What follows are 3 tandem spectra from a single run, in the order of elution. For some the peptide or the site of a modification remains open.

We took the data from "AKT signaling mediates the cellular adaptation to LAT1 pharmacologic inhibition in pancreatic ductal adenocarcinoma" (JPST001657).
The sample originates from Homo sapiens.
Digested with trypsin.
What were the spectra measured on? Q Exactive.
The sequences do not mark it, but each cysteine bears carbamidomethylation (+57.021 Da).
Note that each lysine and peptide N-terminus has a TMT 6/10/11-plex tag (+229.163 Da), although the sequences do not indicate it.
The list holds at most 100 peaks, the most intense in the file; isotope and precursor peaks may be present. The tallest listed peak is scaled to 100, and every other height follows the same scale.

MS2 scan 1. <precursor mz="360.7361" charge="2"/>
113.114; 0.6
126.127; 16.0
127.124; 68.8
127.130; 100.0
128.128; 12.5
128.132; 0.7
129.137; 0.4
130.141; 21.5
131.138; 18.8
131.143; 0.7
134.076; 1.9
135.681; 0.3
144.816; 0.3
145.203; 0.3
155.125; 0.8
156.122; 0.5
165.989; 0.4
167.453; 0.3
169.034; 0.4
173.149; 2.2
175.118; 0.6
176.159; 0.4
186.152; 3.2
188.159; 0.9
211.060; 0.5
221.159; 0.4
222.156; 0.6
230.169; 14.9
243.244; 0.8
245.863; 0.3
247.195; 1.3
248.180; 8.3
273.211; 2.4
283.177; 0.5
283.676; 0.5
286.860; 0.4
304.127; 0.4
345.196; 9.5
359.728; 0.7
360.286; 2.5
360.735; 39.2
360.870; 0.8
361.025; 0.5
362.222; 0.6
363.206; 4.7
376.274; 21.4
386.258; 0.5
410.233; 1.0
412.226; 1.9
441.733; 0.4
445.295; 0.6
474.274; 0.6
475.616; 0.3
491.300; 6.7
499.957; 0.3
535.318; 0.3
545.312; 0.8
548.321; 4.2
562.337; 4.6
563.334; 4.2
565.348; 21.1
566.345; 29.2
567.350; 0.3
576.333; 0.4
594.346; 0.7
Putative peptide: unassigned

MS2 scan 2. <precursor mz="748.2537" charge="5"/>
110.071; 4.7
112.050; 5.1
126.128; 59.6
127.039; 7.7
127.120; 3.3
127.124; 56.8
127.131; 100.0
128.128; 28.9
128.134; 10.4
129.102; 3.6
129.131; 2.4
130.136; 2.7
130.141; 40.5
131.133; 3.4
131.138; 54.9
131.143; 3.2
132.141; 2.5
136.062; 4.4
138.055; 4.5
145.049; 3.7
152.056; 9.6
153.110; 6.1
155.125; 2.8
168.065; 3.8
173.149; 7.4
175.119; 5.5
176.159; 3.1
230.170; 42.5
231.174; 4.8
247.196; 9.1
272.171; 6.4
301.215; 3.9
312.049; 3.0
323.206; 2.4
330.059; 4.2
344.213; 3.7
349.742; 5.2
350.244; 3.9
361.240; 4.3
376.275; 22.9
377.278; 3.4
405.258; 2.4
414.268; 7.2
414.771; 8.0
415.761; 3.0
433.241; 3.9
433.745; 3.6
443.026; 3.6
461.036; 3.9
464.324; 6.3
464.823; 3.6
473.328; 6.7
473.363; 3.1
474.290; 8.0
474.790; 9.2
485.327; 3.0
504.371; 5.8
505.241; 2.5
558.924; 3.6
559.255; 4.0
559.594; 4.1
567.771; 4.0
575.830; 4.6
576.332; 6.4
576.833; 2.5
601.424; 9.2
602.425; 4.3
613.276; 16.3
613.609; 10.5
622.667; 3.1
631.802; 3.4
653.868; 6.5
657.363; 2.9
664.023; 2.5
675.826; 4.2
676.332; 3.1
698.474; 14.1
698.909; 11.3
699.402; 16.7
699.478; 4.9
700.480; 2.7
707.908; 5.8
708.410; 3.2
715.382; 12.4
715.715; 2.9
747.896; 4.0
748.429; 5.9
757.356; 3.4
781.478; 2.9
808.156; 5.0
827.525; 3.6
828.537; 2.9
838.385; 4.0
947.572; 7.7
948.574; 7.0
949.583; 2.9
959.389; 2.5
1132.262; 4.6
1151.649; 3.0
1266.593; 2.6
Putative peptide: none found

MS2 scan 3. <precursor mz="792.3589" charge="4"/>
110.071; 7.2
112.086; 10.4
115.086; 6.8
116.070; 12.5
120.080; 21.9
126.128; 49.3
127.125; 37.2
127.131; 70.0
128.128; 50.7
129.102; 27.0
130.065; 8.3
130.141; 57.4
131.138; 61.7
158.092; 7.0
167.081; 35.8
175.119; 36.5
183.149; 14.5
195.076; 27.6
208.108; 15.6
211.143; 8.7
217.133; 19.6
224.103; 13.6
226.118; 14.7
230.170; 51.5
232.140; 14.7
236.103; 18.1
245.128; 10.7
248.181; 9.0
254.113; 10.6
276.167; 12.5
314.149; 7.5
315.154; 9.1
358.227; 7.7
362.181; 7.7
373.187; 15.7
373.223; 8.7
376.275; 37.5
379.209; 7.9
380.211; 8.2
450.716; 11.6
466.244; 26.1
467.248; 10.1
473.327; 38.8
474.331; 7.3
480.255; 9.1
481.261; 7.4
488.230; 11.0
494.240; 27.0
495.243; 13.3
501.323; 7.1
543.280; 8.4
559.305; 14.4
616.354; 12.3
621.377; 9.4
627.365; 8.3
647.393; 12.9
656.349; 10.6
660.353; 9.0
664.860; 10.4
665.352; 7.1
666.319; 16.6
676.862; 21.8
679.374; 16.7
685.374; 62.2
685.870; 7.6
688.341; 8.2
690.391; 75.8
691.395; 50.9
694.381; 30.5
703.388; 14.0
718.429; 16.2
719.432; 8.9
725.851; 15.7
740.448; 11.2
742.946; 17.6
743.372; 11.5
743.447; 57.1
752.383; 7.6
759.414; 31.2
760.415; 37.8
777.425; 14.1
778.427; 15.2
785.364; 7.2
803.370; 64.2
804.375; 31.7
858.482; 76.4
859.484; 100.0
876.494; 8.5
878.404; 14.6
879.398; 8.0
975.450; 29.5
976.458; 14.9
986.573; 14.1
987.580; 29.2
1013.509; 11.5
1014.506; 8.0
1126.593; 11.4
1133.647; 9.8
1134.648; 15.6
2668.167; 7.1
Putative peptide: no peptide assigned